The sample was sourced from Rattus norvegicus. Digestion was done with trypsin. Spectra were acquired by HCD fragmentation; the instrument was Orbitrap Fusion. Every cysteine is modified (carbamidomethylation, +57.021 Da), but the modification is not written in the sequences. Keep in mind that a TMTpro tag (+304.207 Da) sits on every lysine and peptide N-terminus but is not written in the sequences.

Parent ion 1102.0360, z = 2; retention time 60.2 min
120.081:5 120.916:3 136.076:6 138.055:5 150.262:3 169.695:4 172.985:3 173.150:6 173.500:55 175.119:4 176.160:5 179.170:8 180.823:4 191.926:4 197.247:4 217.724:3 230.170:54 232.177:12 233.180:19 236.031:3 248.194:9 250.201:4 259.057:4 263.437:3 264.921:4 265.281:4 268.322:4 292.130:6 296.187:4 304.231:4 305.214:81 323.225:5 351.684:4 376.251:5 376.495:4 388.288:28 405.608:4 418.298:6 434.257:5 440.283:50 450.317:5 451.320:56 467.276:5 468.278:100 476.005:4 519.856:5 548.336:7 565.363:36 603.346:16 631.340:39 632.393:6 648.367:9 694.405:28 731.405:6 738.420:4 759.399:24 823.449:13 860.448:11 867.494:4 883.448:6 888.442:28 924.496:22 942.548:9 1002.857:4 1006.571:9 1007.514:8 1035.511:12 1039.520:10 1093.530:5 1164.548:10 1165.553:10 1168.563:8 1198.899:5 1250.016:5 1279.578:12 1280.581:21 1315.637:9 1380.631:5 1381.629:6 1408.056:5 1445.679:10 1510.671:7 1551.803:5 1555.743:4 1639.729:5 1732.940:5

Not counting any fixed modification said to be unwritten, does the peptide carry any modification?
Negative.

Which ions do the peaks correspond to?
120.081 → immonium F
136.076 → immonium Y
292.130 → internal YQ
305.214 → intact tag
440.283 → a1
451.320 → y1
468.278 → b1
548.336 → y2-NH3
565.363 → y2
603.346 → a2
631.340 → b2
694.405 → y3
731.405 → a3
759.399 → b3
823.449 → y4
860.448 → a4
888.442 → b4
924.496 → y5
1007.514 → a5
1035.511 → b5
1039.520 → y6
1093.530 → parent-NH3++
1164.548 → b6
1165.553 → b6 iso1
1168.563 → y7
1279.578 → b7
1315.637 → y8
1380.631 → b8
1381.629 → b8 iso1

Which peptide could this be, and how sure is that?
YYQEFEDTEENK - confident